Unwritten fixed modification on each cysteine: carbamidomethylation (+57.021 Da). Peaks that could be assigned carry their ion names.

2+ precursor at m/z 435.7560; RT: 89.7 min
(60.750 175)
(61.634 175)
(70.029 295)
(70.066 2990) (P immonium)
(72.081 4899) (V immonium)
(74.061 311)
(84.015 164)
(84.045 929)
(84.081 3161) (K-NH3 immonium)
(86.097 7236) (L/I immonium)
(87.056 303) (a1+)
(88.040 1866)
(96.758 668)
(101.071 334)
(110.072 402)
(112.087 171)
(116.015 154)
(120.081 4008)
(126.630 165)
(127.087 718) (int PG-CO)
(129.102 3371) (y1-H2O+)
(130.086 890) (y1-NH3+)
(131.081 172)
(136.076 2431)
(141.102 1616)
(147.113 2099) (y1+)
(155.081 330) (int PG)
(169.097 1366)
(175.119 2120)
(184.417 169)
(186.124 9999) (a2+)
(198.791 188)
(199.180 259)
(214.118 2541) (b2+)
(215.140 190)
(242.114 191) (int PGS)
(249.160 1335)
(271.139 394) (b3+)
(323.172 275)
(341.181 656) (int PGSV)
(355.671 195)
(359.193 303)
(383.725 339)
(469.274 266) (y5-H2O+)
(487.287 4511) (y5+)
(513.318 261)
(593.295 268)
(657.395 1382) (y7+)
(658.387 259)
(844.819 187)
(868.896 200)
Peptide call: NVGIPGSVK, fairly high
Modifications: none
Error: +0.4 ppm
Share of listed intensity explained: 68%
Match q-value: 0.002
Precursor neutral mass: 869.497 Da
Residues the ladder does not order: N1-V2, P5-V8

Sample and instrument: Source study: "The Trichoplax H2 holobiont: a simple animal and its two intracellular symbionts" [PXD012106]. The sample material stems from Trichoplax sp. H2. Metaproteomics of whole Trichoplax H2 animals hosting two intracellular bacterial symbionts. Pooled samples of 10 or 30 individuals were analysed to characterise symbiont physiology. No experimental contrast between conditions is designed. Recorded for this sample: material: whole animals. Proteins were cut into peptides with trypsin. The fragmentation method was HCD, and the measurements were made on Q Exactive.